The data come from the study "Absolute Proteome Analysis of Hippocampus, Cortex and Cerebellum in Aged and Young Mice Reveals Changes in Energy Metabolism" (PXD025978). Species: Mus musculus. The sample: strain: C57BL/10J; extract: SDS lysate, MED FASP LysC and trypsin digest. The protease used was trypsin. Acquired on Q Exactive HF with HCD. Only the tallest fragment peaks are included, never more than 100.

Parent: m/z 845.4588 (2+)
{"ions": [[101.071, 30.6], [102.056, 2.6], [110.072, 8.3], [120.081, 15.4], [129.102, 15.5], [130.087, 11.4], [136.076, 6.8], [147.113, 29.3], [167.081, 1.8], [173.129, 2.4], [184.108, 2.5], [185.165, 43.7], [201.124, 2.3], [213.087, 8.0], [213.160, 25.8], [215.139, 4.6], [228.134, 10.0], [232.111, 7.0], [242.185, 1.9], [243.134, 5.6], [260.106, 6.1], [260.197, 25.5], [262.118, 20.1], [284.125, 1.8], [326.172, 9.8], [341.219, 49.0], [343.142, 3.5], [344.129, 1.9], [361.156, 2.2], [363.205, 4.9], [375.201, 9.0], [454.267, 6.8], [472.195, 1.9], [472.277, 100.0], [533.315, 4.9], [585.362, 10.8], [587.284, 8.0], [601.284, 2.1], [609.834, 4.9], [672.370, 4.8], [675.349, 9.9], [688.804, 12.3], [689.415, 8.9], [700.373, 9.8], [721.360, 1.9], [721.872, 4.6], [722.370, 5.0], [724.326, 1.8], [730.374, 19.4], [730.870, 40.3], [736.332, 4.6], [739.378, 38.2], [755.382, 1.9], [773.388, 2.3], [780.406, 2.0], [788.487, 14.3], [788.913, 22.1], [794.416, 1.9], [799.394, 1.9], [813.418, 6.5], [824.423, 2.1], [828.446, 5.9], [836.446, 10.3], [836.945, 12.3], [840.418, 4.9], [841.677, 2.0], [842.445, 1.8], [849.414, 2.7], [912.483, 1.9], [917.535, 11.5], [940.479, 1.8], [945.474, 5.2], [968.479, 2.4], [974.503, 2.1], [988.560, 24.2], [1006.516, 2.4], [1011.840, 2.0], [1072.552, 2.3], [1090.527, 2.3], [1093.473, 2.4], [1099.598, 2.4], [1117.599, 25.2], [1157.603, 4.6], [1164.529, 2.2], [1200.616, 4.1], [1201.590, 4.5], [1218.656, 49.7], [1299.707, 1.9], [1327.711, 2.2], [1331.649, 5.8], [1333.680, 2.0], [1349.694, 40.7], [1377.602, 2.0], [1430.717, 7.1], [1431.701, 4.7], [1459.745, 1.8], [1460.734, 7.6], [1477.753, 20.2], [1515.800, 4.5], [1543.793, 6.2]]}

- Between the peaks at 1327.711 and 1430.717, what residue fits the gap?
  Between the peaks lies a gap of 103.006, matching cysteine (C), for which the residue mass is 103.009.

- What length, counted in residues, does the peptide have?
  Length: 15 residues.

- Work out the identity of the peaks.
  y1 +K = 147.113, y2 +I = 260.197, y3 +C = 363.205, y5 +GL = 533.315, y6 +R = 689.415, y7 +V = 788.487, y8 +E = 917.535, y9 +A = 988.560, y10 +E = 1117.599, y11 +T = 1218.656, y11 2+ = 609.834, y12 +M = 1349.694, y12 2+ = 675.349, y13 +Q = 1477.753, y13 2+ = 739.378, y14 2+ +V = 788.913, b2 +IV = 213.160, b3 +Q = 341.219, b7 = 773.388, b10 +EVR = 1157.603, b12 +GL = 1327.711, b13 +C = 1430.717, b14 +I = 1543.793, y1-H2O = 129.102, y1-NH3 = 130.087, y2-H2O = 242.185, y10-H2O = 1099.598, y13-H2O = 1459.745, y13-NH3 = 1460.734, y13-H2O 2+ = 730.374, y13-NH3 2+ = 730.870, y14-NH3 2+ = 780.406, b7-H2O = 755.382, a2 = 185.165, a12 = 1299.707, a14 = 1515.800, parent-H2O 2+ = 836.446, parent-NH3 2+ = 836.945, VQ internal = 228.134, QM-CO internal = 232.111, QM internal = 260.106, QMT-H2O internal = 343.142, QMT internal = 361.156, imm(Q) = 101.071, imm(E) = 102.056

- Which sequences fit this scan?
  IVQMTEAEVRGLCIK, probability 99%

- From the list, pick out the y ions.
  y1, y2, y3, y5, y6, y7, y8, y9, y10, y11, y12, y13 and y14.

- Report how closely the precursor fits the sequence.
  Calc. m/z 845.4550, error +4.6 ppm.

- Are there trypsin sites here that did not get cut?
  1 missed, following R10.